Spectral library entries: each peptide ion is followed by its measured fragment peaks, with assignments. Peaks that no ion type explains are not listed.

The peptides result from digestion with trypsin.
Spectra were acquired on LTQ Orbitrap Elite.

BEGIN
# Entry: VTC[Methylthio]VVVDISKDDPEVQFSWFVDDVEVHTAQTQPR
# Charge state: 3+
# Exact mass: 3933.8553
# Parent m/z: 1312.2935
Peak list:
• 1308.133 — 100 (y22²⁺)
• 1530.720 — 81 (y26²⁺)
• 938.481 — 66 (y8)
• 449.188 — 55 (b4)
• 1320.616 — 52 (b12)
• 1495.715 — 51 (y13)
• 548.257 — 47 (b5)
• 1423.157 — 41 (y24²⁺)
• 1166.592 — 39 (y10)
• 801.423 — 37 (y7)
• 1487.208 — 35 (y25²⁺)
• 1594.782 — 35 (y14)
• 1587.259 — 29 (y27²⁺)
• 871.430 — 28 (y15²⁺)
• 1741.865 — 27 (y15)
• 762.353 — 27 (b7)
• 964.473 — 27 (y16²⁺)
• 1037.553 — 26 (y9)
• 1245.591 — 25 (y32³⁺)
• 700.375 — 24 (y6)
• 1081.517 — 24 (y18²⁺)
• 690.848 — 24 (y12²⁺)
• 1365.644 — 24 (y23²⁺)
• 1145.546 — 23 (y19²⁺)
• 633.335 — 21 (y11²⁺)
• 469.743 — 20 (y8²⁺)
• 1380.689 — 19 (y12)
• 1007.988 — 19 (y17²⁺)
• 350.120 — 18 (b3)
• 332.109 — 18 (b3-H2O)
• 875.436 — 18 (b8)
• 421.194 — 17 (a4)
• 629.334 — 17 (y5)
• 647.325 — 17 (b6)
END
Certainty: near certain, 99%

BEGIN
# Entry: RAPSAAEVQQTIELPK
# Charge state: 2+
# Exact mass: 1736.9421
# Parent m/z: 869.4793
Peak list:
• 244.165 — 100 (y2)
• 1494.792 — 89 (b14)
• 1381.708 — 43 (b13)
• 691.358 — 40 (b13²⁺)
• 617.829 — 35 (b12-H2O²⁺)
• 570.294 — 34 (b11²⁺)
• 860.968 — 31 (p-NH3²⁺)
• 561.288 — 31 (b11-H2O²⁺)
• 357.249 — 22 (y3)
• 1252.669 — 15 (b12)
• 910.473 — 13 (b9)
• 683.347 — 12 (b7)
• 1038.533 — 12 (b10)
• 486.291 — 12 (y4)
• 782.416 — 12 (b8)
• 1139.580 — 12 (b11)
• 1466.797 — 11 (a14)
• 682.351 — 10 (b13-H2O²⁺)
• 226.154 — 10 (y2-H2O)
• 626.837 — 9 (b12²⁺)
• 519.770 — 7 (b10²⁺)
• 747.899 — 7 (b14²⁺)
• 1121.572 — 5 (b11-H2O)
• 147.112 — 4 (y1)
• 344.181 — 4 (int TIE)
• 391.712 — 3 (b8²⁺)
• 215.138 — 2 (int TI)
END
Certainty: near certain, 99%

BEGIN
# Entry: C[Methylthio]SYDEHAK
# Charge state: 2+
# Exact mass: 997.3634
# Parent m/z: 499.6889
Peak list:
• 762.344 — 100 (y6)
• 599.280 — 91 (y5)
• 849.376 — 58 (y7)
• 136.075 — 44 (immonium Y)
• 122.009 — 31 (a1)
• 484.252 — 29 (y4)
• 425.191 — 27 (y7²⁺)
• 237.037 — 26 (b2)
• 355.209 — 22 (y3)
• 110.071 — 16 (immonium H)
• 218.149 — 14 (y2)
• 453.172 — 9 (int DEHA)
• 545.199 — 9 (int YDEH)
• 267.109 — 7 (int EH)
• 744.328 — 7 (y6-H2O)
• 581.268 — 6 (y5-H2O)
END
Certainty: near certain, 99%

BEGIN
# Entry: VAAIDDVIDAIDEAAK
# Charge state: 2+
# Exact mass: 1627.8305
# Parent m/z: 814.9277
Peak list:
• 1274.615 — 100 (y12)
• 945.490 — 74 (y9)
• 242.150 — 66 (b3)
• 832.407 — 44 (y8)
• 171.112 — 30 (b2)
• 1159.581 — 26 (y11)
• 1044.561 — 23 (y10)
• 1387.697 — 22 (y13)
• 1458.730 — 21 (y14)
• 327.239 — 19 (a4)
• 717.379 — 17 (y7)
• 585.287 — 16 (b6)
• 533.257 — 12 (y5)
• 684.364 — 10 (b7)
• 300.155 — 9 (int AID)
• 646.343 — 9 (y6)
• 355.233 — 8 (b4)
• 470.257 — 8 (b5)
• 418.232 — 7 (y4)
• 330.130 — 6 (int DDV)
• 344.146 — 5 (int IDD)
• 229.120 — 5 (int ID)
• 289.187 — 5 (y3)
• 256.166 — 4 (int AAI)
• 656.362 — 4 (a7)
• 443.214 — 4 (int IDDV)
END
Certainty: very likely, 90%

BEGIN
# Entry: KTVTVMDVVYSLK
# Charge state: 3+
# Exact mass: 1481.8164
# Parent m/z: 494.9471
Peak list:
• 609.360 — 100 (y5)
• 510.293 — 99 (y4)
• 529.333 — 91 (b5)
• 775.401 — 84 (b7)
• 823.456 — 80 (y7)
• 347.228 — 36 (y3)
• 708.428 — 34 (y6)
• 874.470 — 30 (b8)
• 104.052 — 28 (immonium M)
• 430.265 — 23 (b4)
• 247.074 — 19 (int MD)
• 412.255 — 19 (b4-H2O)
• 954.496 — 17 (y8)
• 260.196 — 15 (y2)
• 329.217 — 13 (b3)
• 660.375 — 12 (b6)
• 187.107 — 11 (int DV-CO)
• 501.338 — 11 (a5)
• 147.112 — 10 (y1)
• 129.101 — 9 (y1-H2O)
• 350.170 — 8 (int VYS)
• 314.170 — 7 (int DVV)
• 136.075 — 7 (immonium Y)
• 215.102 — 7 (int DV)
• 332.160 — 6 (int VYS-H2O)
• 263.137 — 6 (int VY)
• 305.183 — 5 (y5²⁺)
• 201.123 — 5 (int TV)
• 173.128 — 5 (int TV-CO)
• 447.189 — 5 (int TVMD)
• 235.144 — 5 (int VY-CO)
• 171.148 — 4 (int VV-CO)
• 251.102 — 4 (int YS)
• 199.144 — 3 (int VV)
END
Certainty: near certain, 99%